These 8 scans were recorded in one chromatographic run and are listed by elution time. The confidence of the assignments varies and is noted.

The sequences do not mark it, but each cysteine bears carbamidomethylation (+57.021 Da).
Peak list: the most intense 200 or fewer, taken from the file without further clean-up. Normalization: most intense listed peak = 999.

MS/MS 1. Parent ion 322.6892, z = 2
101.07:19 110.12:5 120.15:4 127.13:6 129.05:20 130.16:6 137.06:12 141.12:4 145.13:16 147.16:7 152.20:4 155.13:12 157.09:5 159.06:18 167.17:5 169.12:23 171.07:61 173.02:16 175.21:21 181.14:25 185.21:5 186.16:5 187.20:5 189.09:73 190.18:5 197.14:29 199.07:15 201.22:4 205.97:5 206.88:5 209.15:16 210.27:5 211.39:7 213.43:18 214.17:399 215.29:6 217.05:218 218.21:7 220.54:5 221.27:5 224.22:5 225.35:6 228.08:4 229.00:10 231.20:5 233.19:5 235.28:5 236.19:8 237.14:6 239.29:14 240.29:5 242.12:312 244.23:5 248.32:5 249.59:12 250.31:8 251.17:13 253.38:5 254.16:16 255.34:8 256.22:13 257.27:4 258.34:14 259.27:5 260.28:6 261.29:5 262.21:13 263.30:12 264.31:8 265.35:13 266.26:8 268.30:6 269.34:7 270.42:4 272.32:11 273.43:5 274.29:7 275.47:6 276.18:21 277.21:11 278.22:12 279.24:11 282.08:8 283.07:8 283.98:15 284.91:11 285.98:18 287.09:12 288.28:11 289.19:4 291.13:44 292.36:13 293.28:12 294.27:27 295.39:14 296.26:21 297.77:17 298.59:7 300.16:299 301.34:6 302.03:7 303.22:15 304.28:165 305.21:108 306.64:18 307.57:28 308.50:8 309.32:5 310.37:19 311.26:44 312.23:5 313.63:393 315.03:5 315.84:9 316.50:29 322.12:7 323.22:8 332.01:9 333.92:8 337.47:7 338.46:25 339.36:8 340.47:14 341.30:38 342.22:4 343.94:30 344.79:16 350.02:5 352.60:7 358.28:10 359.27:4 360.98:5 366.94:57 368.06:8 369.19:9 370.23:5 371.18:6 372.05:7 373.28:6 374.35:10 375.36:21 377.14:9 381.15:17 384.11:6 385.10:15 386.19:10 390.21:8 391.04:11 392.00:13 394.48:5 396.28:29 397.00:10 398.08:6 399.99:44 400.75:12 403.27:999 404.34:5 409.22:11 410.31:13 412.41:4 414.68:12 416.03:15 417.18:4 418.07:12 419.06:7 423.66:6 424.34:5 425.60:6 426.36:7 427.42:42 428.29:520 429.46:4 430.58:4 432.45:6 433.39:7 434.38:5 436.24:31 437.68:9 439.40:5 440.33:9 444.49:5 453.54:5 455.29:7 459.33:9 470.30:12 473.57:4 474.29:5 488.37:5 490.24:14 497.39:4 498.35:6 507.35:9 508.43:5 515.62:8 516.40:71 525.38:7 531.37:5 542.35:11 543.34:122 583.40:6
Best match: unidentified

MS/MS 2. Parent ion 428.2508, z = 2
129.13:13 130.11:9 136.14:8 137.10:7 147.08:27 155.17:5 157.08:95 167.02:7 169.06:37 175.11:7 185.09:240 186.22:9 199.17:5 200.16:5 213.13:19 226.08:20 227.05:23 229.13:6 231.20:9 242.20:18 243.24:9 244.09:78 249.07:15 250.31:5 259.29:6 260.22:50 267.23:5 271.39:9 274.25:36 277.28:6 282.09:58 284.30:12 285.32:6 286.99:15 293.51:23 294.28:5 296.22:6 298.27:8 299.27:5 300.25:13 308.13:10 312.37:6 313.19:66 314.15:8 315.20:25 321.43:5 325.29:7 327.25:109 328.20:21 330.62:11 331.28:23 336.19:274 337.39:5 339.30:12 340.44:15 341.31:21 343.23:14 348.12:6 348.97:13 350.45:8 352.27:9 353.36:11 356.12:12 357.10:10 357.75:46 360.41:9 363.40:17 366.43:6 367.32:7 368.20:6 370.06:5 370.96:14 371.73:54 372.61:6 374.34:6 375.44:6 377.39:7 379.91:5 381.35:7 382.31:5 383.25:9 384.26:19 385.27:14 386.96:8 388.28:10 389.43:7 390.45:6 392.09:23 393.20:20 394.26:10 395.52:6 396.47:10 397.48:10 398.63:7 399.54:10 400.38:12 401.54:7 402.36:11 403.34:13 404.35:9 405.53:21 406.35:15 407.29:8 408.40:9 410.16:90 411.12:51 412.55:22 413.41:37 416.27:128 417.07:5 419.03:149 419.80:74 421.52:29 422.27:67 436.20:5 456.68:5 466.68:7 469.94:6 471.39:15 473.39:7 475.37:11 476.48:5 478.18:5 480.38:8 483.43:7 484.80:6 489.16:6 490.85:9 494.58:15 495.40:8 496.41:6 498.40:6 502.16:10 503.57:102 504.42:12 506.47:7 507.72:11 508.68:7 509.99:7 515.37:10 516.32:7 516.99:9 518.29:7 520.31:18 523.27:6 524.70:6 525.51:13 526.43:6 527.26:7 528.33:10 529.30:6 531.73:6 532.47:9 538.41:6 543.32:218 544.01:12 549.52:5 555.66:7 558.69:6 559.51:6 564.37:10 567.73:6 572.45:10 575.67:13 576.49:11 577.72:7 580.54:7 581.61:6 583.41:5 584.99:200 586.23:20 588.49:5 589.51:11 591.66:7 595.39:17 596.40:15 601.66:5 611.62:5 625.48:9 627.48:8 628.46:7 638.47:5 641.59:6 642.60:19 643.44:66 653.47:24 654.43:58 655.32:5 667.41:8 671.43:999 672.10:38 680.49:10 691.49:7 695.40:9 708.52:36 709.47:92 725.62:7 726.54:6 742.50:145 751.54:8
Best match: LAQDPALK, strong
Precursor mass error: +1.0 ppm
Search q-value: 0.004
Annotated peaks: 147.08 = y(1), 260.22 = y(2), 331.28 = y(3), 543.32 = y(5), 671.43 = y(6), 336.19 = y(6)^2+, 742.50 = y(7), 371.73 = y(7)^2+, 185.09 = b(2), 709.47 = b(7), 653.47 = y(6)-18, 654.43 = y(6)-17, 327.25 = y(6)-18^2+, 410.16 = b(4)-18, 157.08 = a(2), 419.03 = p-18^2+, 655.32 = y(6)-17 isotope

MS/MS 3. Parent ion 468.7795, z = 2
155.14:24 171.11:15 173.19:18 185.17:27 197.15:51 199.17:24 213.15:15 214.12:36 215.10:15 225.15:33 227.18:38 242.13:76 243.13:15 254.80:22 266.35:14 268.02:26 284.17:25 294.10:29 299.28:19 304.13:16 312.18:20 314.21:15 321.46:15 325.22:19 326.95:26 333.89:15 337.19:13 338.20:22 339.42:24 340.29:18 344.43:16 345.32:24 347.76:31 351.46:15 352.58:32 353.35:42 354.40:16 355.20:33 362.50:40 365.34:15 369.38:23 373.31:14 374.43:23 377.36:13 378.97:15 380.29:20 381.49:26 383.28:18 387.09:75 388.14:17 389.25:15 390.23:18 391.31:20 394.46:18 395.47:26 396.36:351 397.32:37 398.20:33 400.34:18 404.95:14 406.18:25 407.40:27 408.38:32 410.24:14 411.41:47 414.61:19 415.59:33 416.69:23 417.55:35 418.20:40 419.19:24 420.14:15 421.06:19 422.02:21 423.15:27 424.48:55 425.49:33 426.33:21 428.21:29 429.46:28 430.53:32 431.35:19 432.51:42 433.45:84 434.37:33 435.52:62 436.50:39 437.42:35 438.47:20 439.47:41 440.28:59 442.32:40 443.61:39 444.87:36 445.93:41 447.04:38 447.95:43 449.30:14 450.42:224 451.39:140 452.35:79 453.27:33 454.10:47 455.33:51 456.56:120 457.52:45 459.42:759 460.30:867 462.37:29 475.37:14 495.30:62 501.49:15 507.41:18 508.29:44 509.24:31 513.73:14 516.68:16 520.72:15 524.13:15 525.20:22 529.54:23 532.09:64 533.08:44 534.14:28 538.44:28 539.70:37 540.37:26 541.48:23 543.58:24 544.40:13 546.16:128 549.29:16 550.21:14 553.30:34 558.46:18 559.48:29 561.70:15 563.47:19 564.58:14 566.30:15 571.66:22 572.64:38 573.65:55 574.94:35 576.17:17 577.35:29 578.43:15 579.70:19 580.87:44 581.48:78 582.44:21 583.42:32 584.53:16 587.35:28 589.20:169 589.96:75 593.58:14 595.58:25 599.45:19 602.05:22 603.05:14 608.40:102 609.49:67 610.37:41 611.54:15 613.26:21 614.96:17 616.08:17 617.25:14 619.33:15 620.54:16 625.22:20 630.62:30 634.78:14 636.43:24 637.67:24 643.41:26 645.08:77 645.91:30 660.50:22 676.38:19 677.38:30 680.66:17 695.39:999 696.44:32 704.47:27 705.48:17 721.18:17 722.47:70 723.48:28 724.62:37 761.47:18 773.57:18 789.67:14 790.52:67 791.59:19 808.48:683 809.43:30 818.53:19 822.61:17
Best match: KISLSNFK, strong
Precursor mass error: +0.5 ppm
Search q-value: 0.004
Annotated peaks: 495.30 = y(4), 608.40 = y(5), 695.39 = y(6), 808.48 = y(7), 442.32 = b(4), 643.41 = b(6), 225.15 = b(2)-17, 312.18 = b(3)-17, 459.42 = p-18^2+, 696.44 = y(6) isotope, 809.43 = y(7) isotope

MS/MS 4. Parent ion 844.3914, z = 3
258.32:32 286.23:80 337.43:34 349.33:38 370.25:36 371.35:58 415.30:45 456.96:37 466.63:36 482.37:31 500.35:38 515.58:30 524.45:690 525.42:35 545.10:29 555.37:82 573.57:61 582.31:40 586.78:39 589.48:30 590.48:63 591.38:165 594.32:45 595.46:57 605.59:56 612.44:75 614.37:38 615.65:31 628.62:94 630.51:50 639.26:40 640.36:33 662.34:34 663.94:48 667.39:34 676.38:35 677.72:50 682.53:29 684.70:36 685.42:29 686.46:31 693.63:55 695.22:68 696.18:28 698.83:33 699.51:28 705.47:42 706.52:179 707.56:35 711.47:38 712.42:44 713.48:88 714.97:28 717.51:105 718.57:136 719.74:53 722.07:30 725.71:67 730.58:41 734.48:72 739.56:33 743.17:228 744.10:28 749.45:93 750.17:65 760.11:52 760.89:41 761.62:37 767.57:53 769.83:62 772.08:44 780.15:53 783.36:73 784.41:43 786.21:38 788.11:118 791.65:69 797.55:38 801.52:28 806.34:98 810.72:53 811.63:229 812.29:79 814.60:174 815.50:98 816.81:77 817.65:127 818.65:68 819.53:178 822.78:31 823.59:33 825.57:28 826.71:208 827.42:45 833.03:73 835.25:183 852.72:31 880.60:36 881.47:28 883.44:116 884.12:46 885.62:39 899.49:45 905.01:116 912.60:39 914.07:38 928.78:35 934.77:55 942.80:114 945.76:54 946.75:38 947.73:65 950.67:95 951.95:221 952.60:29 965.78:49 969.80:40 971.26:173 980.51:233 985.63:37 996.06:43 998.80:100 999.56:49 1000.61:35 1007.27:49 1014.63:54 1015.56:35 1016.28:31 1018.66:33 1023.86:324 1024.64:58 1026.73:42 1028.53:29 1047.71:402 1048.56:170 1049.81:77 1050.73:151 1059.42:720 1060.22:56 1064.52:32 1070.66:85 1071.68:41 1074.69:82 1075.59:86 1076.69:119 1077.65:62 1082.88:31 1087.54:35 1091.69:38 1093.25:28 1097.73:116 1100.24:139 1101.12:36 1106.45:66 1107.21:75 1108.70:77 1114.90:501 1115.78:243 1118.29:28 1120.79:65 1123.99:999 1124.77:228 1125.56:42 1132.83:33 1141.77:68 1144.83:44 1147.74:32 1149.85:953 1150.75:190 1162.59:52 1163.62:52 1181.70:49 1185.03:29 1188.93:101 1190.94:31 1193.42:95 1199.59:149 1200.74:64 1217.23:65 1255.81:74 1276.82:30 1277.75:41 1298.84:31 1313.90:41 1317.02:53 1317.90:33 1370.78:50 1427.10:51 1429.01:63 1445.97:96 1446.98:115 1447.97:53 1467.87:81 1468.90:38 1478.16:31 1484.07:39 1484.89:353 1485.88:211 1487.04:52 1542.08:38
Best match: VWEASGHLNNFNDPMIDNKDSK, very strong
Precursor mass error: -0.9 ppm
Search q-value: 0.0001
Annotated peaks: 349.33 = y(3), 591.38 = y(5), 706.52 = y(6), 819.53 = y(7), 950.67 = y(8), 1047.71 = y(9), 524.45 = y(9)^2+, 1162.59 = y(10), 1276.82 = y(11), 826.71 = y(14)^2+, 1023.86 = y(18)^2+, 1059.42 = y(19)^2+, 1123.99 = y(20)^2+, 811.63 = y(21)^3+, 286.23 = b(2), 415.30 = b(3), 767.57 = b(7), 880.60 = b(8), 1108.70 = b(10), 1255.81 = b(11), 628.62 = b(11)^2+, 1484.89 = b(13), 743.17 = b(13)^2+, 1149.85 = b(20)^2+, 1193.42 = b(21)^2+, 817.65 = y(14)-18^2+, 942.80 = y(16)-18^2+, 1114.90 = y(20)-18^2+, 749.45 = b(7)-18, 258.32 = a(2), 971.26 = b(17)^2+ or y(17)-18^2+, 707.56 = y(6) isotope, 1048.56 = y(9) isotope, 1485.88 = b(13) isotope

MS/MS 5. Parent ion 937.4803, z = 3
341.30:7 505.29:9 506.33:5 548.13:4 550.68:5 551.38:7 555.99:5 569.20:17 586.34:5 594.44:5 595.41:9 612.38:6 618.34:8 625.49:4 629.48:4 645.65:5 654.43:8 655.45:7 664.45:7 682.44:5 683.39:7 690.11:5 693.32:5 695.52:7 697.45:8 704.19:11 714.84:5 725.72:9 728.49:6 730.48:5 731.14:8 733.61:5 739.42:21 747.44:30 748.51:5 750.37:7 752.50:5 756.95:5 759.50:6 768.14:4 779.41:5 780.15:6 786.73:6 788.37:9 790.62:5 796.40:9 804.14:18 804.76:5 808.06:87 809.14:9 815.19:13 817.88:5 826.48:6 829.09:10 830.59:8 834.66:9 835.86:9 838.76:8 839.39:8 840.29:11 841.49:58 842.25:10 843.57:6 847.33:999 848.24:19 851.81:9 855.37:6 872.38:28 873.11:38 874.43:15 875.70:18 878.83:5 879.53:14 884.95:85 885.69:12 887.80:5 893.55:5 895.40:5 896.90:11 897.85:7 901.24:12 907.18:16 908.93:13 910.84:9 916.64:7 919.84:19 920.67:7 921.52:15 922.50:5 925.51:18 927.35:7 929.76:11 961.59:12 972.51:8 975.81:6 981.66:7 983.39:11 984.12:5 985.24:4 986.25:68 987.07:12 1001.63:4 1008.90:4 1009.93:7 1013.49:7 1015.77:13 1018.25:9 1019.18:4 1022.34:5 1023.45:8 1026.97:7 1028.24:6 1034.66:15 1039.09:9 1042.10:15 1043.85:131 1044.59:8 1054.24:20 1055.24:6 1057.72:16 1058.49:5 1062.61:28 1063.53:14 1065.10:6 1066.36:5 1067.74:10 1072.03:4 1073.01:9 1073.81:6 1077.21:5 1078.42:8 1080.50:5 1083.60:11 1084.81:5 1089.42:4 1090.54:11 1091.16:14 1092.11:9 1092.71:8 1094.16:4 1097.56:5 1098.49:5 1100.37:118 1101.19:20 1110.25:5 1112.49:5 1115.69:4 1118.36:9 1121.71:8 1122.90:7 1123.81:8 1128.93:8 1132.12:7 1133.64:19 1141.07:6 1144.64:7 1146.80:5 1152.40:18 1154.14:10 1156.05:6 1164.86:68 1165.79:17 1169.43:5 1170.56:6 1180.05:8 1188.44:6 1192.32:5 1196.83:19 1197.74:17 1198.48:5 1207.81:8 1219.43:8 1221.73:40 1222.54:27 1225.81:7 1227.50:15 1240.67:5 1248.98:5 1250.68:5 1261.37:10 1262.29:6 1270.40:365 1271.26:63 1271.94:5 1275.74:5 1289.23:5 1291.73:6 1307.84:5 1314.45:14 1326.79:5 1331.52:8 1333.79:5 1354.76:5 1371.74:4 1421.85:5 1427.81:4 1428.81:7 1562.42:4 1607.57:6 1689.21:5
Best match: TGLPNELDLNEPERVAESVELMNLK, very strong
Precursor mass error: +0.8 ppm
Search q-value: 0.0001
Annotated peaks: 747.44 = y(6), 1062.61 = y(9), 808.06 = y(14)^2+, 872.38 = y(15)^2+, 986.25 = y(17)^2+, 1043.85 = y(18)^2+, 1100.37 = y(19)^2+, 1164.86 = y(20)^2+, 1221.73 = y(21)^2+, 1270.40 = y(22)^2+, 847.33 = y(22)^3+, 884.95 = y(23)^3+, 748.51 = y(6) isotope, 1063.53 = y(9) isotope

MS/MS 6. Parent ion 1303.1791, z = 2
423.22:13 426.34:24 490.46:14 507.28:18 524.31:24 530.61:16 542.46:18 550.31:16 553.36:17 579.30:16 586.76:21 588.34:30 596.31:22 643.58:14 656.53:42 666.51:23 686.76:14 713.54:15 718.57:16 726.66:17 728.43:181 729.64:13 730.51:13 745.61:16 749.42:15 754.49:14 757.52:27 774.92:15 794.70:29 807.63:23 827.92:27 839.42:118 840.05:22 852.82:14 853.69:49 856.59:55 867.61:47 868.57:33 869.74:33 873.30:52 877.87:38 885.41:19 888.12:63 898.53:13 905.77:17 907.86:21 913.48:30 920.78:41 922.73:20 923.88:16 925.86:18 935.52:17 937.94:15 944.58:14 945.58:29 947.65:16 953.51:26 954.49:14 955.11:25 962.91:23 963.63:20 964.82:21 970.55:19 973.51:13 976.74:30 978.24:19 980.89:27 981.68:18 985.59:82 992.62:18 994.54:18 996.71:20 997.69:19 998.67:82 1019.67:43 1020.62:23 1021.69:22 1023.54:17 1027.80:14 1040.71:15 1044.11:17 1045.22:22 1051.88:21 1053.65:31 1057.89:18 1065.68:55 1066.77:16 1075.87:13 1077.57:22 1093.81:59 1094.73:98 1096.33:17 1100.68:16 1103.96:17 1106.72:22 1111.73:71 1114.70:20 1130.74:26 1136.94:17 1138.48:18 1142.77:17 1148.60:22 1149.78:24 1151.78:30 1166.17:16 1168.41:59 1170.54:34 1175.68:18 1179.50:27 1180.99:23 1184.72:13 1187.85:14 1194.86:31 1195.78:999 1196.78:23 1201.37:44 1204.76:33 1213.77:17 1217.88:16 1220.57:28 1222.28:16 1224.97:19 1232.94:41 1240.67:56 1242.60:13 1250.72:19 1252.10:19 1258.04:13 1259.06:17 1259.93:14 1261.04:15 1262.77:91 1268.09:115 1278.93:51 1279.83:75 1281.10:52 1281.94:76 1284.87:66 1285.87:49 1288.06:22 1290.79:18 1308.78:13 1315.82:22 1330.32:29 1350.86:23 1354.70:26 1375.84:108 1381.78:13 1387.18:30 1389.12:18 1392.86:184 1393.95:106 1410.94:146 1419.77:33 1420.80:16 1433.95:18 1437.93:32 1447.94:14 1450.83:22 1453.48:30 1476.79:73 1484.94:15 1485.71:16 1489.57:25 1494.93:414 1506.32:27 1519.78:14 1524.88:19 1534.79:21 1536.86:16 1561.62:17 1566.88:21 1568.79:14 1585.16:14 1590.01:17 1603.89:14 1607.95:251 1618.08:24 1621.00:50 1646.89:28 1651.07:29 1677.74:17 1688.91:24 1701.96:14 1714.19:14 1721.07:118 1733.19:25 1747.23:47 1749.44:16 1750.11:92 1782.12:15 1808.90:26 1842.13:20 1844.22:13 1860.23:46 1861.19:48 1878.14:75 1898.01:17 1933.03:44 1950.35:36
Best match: LADELNTQLLGELPLEQPSWNPK, strong
Precursor mass error: +0.0 ppm
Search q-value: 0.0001
Annotated peaks: 728.43 = y(6), 856.59 = y(7), 985.59 = y(8), 1195.78 = y(10), 1437.93 = y(12), 1494.93 = y(13), 1607.95 = y(14), 1721.07 = y(15), 656.53 = b(6), 757.52 = b(7), 998.67 = b(9), 1111.73 = b(10), 1410.94 = b(13), 1621.00 = b(15), 1750.11 = b(16), 1878.14 = b(17), 839.42 = y(7)-17, 867.61 = b(8)-18, 1093.81 = b(10)-18, 1094.73 = b(10)-17, 1151.78 = b(11)-17, 1279.83 = b(12)-18, 1392.86 = b(13)-18, 1196.78 = y(10) isotope, 1393.95 = b(13)-18 isotope

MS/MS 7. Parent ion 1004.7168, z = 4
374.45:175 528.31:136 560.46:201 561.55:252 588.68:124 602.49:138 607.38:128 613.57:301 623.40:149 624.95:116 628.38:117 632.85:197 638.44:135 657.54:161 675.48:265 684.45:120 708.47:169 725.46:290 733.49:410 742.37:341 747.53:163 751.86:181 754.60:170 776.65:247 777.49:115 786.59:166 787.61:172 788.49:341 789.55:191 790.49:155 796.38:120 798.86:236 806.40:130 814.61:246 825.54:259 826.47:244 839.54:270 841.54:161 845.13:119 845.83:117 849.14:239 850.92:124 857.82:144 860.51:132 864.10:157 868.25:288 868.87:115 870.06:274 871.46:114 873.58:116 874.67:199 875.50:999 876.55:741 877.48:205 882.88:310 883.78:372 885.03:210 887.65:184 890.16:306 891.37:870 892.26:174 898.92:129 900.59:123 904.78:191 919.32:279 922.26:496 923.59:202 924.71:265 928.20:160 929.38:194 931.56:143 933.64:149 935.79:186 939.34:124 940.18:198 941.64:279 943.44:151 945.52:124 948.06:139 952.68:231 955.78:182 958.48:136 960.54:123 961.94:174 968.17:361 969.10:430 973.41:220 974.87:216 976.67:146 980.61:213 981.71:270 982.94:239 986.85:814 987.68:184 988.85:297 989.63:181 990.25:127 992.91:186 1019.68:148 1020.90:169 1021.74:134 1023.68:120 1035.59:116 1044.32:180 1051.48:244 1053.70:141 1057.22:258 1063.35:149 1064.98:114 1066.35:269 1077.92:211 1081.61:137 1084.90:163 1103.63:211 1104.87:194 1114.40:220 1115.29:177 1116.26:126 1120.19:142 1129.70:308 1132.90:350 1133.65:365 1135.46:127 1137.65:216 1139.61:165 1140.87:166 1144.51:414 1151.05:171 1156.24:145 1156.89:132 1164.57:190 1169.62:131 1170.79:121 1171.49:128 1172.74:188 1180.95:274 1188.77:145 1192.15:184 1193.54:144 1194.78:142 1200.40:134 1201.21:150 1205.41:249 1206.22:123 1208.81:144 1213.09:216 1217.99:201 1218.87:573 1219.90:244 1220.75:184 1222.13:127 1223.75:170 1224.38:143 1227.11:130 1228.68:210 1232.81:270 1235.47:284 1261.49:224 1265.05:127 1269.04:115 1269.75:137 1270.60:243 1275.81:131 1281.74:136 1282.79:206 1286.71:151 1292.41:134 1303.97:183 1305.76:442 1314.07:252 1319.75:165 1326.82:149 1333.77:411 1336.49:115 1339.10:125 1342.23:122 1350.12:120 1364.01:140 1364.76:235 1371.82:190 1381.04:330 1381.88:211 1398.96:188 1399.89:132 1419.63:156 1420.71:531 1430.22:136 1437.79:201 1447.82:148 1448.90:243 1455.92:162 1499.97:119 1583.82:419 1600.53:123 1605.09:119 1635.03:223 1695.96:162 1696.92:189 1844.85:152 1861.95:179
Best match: none found

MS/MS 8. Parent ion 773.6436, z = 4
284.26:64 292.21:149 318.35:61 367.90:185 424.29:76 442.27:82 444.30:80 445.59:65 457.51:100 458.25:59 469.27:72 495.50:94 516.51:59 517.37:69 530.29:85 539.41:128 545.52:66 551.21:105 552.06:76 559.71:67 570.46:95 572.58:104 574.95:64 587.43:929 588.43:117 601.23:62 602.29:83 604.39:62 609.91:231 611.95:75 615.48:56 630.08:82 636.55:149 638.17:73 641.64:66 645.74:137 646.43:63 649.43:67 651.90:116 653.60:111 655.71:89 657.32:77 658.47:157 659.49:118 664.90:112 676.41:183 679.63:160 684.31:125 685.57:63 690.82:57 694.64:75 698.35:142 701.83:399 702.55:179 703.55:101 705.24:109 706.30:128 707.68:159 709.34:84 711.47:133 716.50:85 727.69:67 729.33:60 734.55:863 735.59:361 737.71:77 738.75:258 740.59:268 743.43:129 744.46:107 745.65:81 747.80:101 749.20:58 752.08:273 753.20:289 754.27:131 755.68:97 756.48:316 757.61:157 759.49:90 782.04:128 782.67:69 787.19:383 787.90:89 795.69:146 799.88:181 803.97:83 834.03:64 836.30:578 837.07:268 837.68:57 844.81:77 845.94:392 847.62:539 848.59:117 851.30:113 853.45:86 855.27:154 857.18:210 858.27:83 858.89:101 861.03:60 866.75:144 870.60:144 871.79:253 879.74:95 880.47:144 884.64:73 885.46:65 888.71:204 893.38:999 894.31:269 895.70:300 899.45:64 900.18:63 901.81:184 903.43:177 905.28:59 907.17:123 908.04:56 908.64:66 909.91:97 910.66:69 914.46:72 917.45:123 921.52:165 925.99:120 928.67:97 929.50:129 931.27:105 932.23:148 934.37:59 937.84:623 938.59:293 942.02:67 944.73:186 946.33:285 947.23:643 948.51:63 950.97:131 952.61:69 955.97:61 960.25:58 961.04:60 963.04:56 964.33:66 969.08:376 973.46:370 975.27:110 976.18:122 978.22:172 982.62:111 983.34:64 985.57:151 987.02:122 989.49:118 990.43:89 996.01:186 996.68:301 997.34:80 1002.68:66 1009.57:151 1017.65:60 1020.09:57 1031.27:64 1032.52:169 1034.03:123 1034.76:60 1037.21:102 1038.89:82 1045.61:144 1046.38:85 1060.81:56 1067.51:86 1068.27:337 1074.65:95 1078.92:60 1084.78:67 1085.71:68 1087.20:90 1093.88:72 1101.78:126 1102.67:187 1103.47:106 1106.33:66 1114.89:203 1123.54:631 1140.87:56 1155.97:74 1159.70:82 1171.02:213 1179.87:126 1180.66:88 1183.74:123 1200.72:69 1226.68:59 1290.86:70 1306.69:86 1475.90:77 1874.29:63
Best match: GYAVGGGNVLNVVCDLTIAADNAIFGQTGPK, very strong
Precursor mass error: +0.3 ppm
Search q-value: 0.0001
Annotated peaks: 530.29 = y(5), 587.43 = y(6), 734.55 = y(7), 847.62 = y(8), 1032.52 = y(10), 866.75 = y(17)^2+, 1045.61 = y(20)^2+, 1102.67 = y(21)^2+, 292.21 = b(3), 676.41 = b(8), 888.71 = b(10), 1002.68 = b(11), 1101.78 = b(12), 1475.90 = b(15), 738.75 = b(15)^2+, 937.84 = b(19)^2+, 973.46 = b(20)^2+, 1123.54 = b(23)^2+, 1179.87 = b(24)^2+, 284.26 = y(3)-17, 716.50 = y(7)-18, 658.47 = b(8)-18, 870.60 = b(10)-18, 985.57 = b(11)-17, 1183.74 = b(13)-17, 893.38 = b(18)-18^2+, 588.43 = y(6) isotope, 735.59 = y(7) isotope, 848.59 = y(8) isotope

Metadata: The sample was taken from Staphylococcus aureus subsp. aureus str. Newman. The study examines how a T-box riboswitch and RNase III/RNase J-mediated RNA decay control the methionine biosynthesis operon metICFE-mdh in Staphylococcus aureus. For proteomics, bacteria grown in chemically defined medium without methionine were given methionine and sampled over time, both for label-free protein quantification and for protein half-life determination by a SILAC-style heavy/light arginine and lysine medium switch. Digest: trypsin. Fragmentation technique: CID. Fragment masses are of low resolution, good to about 0.5 m/z.